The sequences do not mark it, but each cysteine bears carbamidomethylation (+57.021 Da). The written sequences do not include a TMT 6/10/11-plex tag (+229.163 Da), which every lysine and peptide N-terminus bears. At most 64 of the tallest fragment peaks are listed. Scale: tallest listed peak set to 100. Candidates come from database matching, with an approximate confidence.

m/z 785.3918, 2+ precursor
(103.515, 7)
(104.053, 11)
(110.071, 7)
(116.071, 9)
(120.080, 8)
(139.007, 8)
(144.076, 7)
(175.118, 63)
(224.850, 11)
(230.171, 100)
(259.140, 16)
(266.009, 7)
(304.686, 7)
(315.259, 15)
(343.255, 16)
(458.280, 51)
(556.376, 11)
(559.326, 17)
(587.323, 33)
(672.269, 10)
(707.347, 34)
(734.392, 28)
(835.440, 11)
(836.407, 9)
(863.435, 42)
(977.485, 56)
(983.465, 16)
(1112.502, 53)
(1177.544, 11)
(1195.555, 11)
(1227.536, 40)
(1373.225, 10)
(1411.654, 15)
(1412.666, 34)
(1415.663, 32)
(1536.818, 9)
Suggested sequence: LDEFENMSVTR
Posterior probability: 0.99
Mods: only the fixed ones
Calculated mass: 1568.7707 Da
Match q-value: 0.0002
Species: Homo sapiens
Measured neutral mass: 1568.769 Da
Peptide ends: one end was not made by the enzyme
Ion assignments:
y1: 175.118
y6: 707.347
y7: 836.407
y8: 983.465
y9: 1112.502
y10: 1227.536
b1: 343.255
b2: 458.280
b3: 587.323
b4: 734.392
b5: 863.435
b6: 977.485
b8: 1195.555
y2-NH3: 259.140
b8-H2O: 1177.544
a1: 315.259
a3: 559.326
a5: 835.440
immonium M: 104.053
immonium F: 120.080
cleaved tag: 230.171

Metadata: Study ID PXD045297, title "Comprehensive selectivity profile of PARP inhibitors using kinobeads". This sample is of Homo sapiens origin. Sample details: material: lysate mix of HEK293, K-562, HepG2 cells and placenta; method: kinobeads pull-down, TMT labelled. Enzyme used for proteolysis: trypsin.